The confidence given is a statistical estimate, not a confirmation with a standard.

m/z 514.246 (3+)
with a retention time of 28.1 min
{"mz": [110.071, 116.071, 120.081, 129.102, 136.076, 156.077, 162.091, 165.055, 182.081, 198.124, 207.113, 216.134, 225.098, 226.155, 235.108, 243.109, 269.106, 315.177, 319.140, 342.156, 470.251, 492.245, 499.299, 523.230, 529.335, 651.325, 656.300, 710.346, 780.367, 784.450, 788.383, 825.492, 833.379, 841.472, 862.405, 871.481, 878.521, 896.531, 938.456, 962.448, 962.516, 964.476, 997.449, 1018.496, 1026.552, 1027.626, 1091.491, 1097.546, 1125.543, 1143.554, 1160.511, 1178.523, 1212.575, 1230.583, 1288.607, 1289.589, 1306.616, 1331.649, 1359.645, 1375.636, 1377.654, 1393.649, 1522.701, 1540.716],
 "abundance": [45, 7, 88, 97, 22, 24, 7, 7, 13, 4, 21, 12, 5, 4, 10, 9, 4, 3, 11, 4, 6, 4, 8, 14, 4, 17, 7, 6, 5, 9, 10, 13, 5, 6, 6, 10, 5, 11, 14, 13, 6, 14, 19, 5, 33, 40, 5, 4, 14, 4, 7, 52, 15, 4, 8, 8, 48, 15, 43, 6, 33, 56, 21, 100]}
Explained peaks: immonium H = 110.071 | immonium F = 120.081 | immonium Y = 136.076 | y1 = 182.081 | SK-H2O internal = 198.124 | a2 = 207.113 | SK internal = 216.134 | SH internal = 225.098 | b2 = 235.108 | y2 = 319.140 | GFH internal = 342.156 | HKGF internal = 470.251 | y4 = 523.230 | y5 = 651.325 | y6 = 788.383 | y8 = 962.448 | b9 = 1018.496 | y9 = 1091.491 | y10-H2O = 1160.511 | y10 = 1178.523 | y11-H2O = 1288.607 | y11-NH3 = 1289.589 | y11 = 1306.616 | a12 = 1331.649 | b12 = 1359.645 | y12-H2O = 1375.636 | y12 = 1393.649 | prec = 1540.716
Likeliest peptide: FSKSESSHKGFHY
ID confidence: secure
Chemical formula: C70H97N19O21; Theoretical neutral mass: 1539.7106 Da; Explained intensity: 57%; Bond coverage: 10 of 12; Organism: Homo sapiens

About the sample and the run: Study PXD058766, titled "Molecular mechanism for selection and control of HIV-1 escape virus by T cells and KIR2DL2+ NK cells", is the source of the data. Species listed for the study: Homo sapiens and Human immunodeficiency virus 1. The study examines how HLA-C*12:02-restricted CD8+ T cells select an HIV-1 Pol escape mutant (PolV472A) and how KIR2DL2+ NK cells recognise cells infected with it. HLA class I immunopeptidomes were profiled from CD4.221-C*12:02 cells infected with wild-type NL4-3 or the PolV472A mutant virus, each sample split into odd and even HPLC fraction pools. The sample: strain: CD4.221-C*12:02; material: B lymphoblastoid cells; treatment: HIV-1 NL4-3 PolV472A infection; genotype: virus Pol V472A mutant; time: 3 days post infection; extract: HLA class I peptides (W6/32 immunoprecipitation); fraction: odd fraction pool. These peptides were analyzed without prior protease digestion. Mass spectrometer used: Q Exactive HF.